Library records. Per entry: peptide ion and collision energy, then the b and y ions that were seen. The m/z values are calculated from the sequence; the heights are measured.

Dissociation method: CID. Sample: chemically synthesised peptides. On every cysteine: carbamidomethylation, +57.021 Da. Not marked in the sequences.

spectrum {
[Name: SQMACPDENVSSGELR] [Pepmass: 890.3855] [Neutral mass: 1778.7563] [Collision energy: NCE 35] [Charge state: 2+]
288.203: 3 y2
347.138: 5 b3
417.246: 1 y3
418.175: 6 b4
431.225: 1 y8(2+)
474.267: 4 y4
553.260: 1 y10(2+)
561.299: 9 y5
578.206: 15 b5
601.786: 1 y11(2+)
648.331: 23 y6
675.259: 1 b6
681.801: 12 y12(2+)
717.320: 2 y13(2+)
747.400: 5 y7
782.840: 18 y14(2+)
790.286: 2 b7
846.869: 1 y15(2+)
861.442: 8 y8
919.328: 3 b8
990.485: 5 y9
1033.371: 2 b9
1105.512: 2 y10
1132.440: 10 b10
1202.565: 100 y11
1219.472: 3 b11
1306.504: 2 b12
1362.595: 28 y12
1363.525: 14 b13
1433.633: 12 y13
1492.568: 2 b14
1564.673: 4 y14
1605.652: 2 b15
}

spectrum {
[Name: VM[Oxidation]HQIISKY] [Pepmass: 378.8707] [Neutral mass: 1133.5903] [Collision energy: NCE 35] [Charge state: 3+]
182.081: 12 y1
192.589: 1 b3(2+)
199.108: 3 y3(2+)
247.111: 2 b2
255.650: 9 y4(2+)
256.618: 16 b4(2+)
310.176: 5 y2
312.192: 5 y5(2+)
313.160: 32 b5(2+)
369.702: 14 b6(2+)
384.170: 7 b3
397.208: 50 y3
413.218: 3 b7(2+)
444.751: 24 y7(2+)
477.266: 7 b8(2+)
510.292: 100 y4
512.229: 18 b4
518.268: 92 y8(2+)
623.376: 8 y5
625.313: 20 b5
738.397: 5 b6
751.435: 1 y6
825.429: 1 b7
}

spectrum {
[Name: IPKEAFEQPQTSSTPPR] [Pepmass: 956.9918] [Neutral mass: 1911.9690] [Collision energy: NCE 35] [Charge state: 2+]
272.172: 1 y2
339.239: 3 b3
369.224: 15 y3
437.225: 1 y8(2+)
468.282: 5 b4
470.272: 3 y4
472.248: 1 b8(2+)
539.319: 6 b5
549.781: 1 y10(2+)
557.304: 5 y5
614.302: 1 y11(2+)
635.327: 1 b11(2+)
644.336: 9 y6
686.387: 14 b6
722.359: 1 b13(2+)
723.355: 1 y13(2+)
745.384: 8 y7
772.883: 1 b14(2+)
787.876: 2 y14(2+)
815.430: 26 b7
821.410: 1 b15(2+)
851.923: 57 y15(2+)
869.936: 1 b16(2+)
873.442: 3 y8
900.450: 47 y16(2+)
943.488: 52 b8
970.495: 100 y9
1040.541: 1 b9
1098.554: 36 y10
1168.600: 6 b10
1227.596: 29 y11
1269.647: 5 b11
1356.679: 6 b12
1374.665: 25 y12
1443.711: 2 b13
1445.702: 20 y13
1544.759: 17 b14
1574.745: 13 y14
1641.812: 1 b15
1702.839: 4 y15
1738.865: 1 b16
}

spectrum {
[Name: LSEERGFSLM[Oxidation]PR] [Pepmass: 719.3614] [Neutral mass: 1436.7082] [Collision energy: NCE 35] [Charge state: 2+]
272.172: 8 y2
330.166: 3 b3
410.203: 3 b7(2+)
412.210: 1 y7(2+)
419.207: 16 y3
453.719: 1 b8(2+)
459.209: 7 b4
490.261: 51 y8(2+)
510.261: 2 b9(2+)
532.291: 3 y4
554.782: 100 y9(2+)
615.310: 23 b5
619.303: 21 y10(2+)
619.323: 21 y5
632.306: 13 b11(2+)
662.819: 9 y11(2+)
672.331: 7 b6
766.392: 5 y6
819.400: 5 b7
823.413: 33 y7
906.432: 3 b8
979.514: 2 y8
1019.516: 22 b9
1108.557: 1 y9
1166.551: 27 b10
1263.604: 3 b11
}

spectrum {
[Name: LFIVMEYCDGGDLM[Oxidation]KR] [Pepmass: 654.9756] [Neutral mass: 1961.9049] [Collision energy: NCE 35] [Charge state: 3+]
261.160: 10 b2
282.170: 2 y4(2+)
303.214: 1 y2
368.195: 1 y6(2+)
374.244: 8 b3
396.705: 2 y7(2+)
450.249: 1 y3
454.219: 1 y8(2+)
473.312: 4 b4
534.234: 3 y9(2+)
563.333: 2 y4
604.353: 5 b5
615.766: 5 y10(2+)
678.360: 1 y5
680.287: 11 y11(2+)
733.395: 2 b6
735.382: 2 y6
745.807: 37 y12(2+)
792.403: 2 y7
795.341: 48 y13(2+)
851.883: 100 y14(2+)
894.904: 2 b15(2+)
896.459: 3 b7
907.430: 1 y8
925.418: 6 y15(2+)
1056.489: 1 b8
1067.461: 1 y9
1171.516: 1 b9
1400.586: 1 b12
}

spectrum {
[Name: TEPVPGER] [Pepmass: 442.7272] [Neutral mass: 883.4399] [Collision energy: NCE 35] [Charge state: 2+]
175.119: 1 y1
229.622: 1 y4(2+)
231.098: 45 b2
279.156: 1 y5(2+)
304.162: 1 y2
327.682: 95 y6(2+)
328.150: 17 b3
361.183: 1 y3
392.203: 1 y7(2+)
427.219: 5 b4
458.236: 14 y4
524.271: 1 b5
557.304: 1 y5
581.293: 1 b6
654.357: 100 y6
710.336: 1 b7
783.400: 1 y7
}

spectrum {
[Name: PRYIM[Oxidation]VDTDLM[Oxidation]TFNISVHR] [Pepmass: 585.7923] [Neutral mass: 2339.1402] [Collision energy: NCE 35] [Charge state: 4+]
166.764: 1 y4(3+)
175.119: 3 y1
204.459: 1 y5(3+)
209.116: 1 b3(2+)
242.473: 2 y6(3+)
249.643: 3 y4(2+)
254.161: 4 b2
265.658: 2 b4(2+)
291.496: 1 y7(3+)
306.185: 2 y5(2+)
312.178: 7 y2
325.179: 9 y8(3+)
339.176: 43 b5(2+)
363.206: 3 y6(2+)
374.190: 7 y9(3+)
388.710: 7 b6(2+)
411.246: 9 y3
417.224: 5 b3
436.741: 5 y7(2+)
446.223: 46 b7(2+)
450.227: 4 y11(3+)
487.264: 10 y8(2+)
496.747: 9 b8(2+)
498.278: 30 y4
522.252: 10 y13(3+)
530.309: 18 b4
554.261: 23 b9(2+)
555.275: 23 y14(3+)
560.782: 33 y9(2+)
604.287: 7 y15(3+)
610.803: 5 b10(2+)
611.362: 15 y5
617.324: 25 y10(2+)
641.982: 4 y16(3+)
674.838: 32 y11(2+)
677.344: 24 b5
684.320: 12 b11(2+)
696.336: 6 y17(3+)
722.683: 7 b18(3+)
725.361: 100 y12(2+)
725.405: 100 y6
734.844: 14 b12(2+)
748.370: 10 y18(3+)
776.412: 11 b6
782.875: 56 y13(2+)
808.378: 3 b13(2+)
832.409: 47 y14(2+)
865.400: 9 b14(2+)
872.474: 4 y7
891.439: 5 b7
905.927: 4 y15(2+)
921.942: 2 b15(2+)
962.469: 1 y16(2+)
965.458: 1 b16(2+)
973.521: 4 y8
992.487: 2 b8
1014.992: 1 b17(2+)
1083.522: 1 b18(2+)
1107.514: 2 b9
1120.557: 1 y9
1122.051: 1 y18(2+)
1220.598: 1 b10
1348.668: 1 y11
1367.633: 1 b11
}

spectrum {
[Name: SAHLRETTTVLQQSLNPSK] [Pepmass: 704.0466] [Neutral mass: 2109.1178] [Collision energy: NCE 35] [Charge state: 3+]
205.113: 1 b4(2+)
223.124: 1 y4(2+)
234.145: 2 y2
283.164: 1 b5(2+)
296.135: 2 b3
323.182: 1 y6(2+)
331.198: 19 y3
347.685: 1 b6(2+)
387.211: 2 y7(2+)
398.209: 2 b7(2+)
409.219: 2 b4
445.241: 14 y4
448.733: 3 b8(2+)
451.241: 3 y8(2+)
499.257: 9 b9(2+)
507.783: 5 y9(2+)
548.791: 32 b10(2+)
557.317: 6 y10(2+)
558.325: 13 y5
565.320: 13 b5
605.333: 31 b11(2+)
607.841: 6 y11(2+)
645.357: 18 y6
658.364: 7 y12(2+)
669.362: 35 b12(2+)
708.888: 1 y13(2+)
733.392: 21 b13(2+)
773.410: 27 y14(2+)
773.415: 27 y7
776.908: 14 b14(2+)
795.411: 4 b7
833.450: 14 b15(2+)
851.460: 4 y15(2+)
890.471: 100 b16(2+)
896.458: 5 b8
901.474: 18 y8
938.997: 7 b17(2+)
976.532: 2 y17(2+)
982.513: 16 b18(2+)
997.506: 6 b9
1012.050: 1 y18(2+)
1014.558: 9 y9
1096.575: 8 b10
1113.626: 1 y10
1209.659: 4 b11
1214.674: 1 y11
1315.722: 1 y12
1337.717: 1 b12
1416.769: 1 y13
1465.776: 1 b13
1552.808: 1 b14
1701.913: 1 y15
}

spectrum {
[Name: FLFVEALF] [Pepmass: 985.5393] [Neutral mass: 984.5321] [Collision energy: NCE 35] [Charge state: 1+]
279.170: 1 y2
350.207: 1 y3
408.228: 2 b3
479.250: 3 y4
507.297: 2 b4
578.318: 4 y5
636.339: 4 b5
707.376: 33 b6
725.387: 5 y6
820.460: 100 b7
838.471: 4 y7
}